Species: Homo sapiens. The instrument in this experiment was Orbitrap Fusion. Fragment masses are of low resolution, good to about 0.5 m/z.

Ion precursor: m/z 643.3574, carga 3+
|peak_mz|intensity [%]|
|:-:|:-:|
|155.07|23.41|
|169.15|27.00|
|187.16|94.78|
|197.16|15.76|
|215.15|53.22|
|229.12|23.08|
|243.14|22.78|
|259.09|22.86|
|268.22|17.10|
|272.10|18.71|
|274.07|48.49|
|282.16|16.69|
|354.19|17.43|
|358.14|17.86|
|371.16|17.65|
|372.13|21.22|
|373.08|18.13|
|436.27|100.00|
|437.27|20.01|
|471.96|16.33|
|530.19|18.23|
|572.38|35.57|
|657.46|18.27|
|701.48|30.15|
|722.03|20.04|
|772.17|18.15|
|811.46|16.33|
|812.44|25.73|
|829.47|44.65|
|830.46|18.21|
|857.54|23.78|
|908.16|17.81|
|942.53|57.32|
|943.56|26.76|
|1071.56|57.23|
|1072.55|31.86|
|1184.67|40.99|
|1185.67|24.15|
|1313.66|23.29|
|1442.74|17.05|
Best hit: LTGDVEELEIQEK(+8.01)PALK(+8.01) - very high, 99%
Mods: a heavy SILAC label on K13 and a heavy SILAC label on K17; Chemical formula: C72[13C]12H142N16[15N]4O30; Theoretical neutral mass: 1927.0485 Da; Mass error: +1.0 ppm; Share of listed intensity explained: 77%; Bonds covered: 14 of 16; From protein: Cleavage and polyadenylation specificity factor subunit 3 (CPSF3, Q9UKF6); Location: 533-549; Taxon: Homo sapiens; Observed mass: 1927.050 Da
Marked peaks: y4 = 436.27, a2 = 187.16, y8 = 942.53, y9 = 1071.56, b2 = 215.15, y7 = 829.47, y10 = 1184.67, y5 = 572.38, y9 13C = 1072.55, y6 = 701.48, y8 13C = 943.56, y7-NH3 = 812.44, y10 13C = 1185.67, y15^2+ = 857.54, y1 = 155.07, y11 = 1313.66, y12^2+ = 722.03, y4 13C = 437.27, b3 = 272.10, y11^2+ = 657.46, y7 13C = 830.46, y9^3+ = 358.14, y16^2+ = 908.16, y2 = 268.22, y12 = 1442.74, y8^2+ = 471.96, y7-H2O = 811.46, b2-H2O = 197.16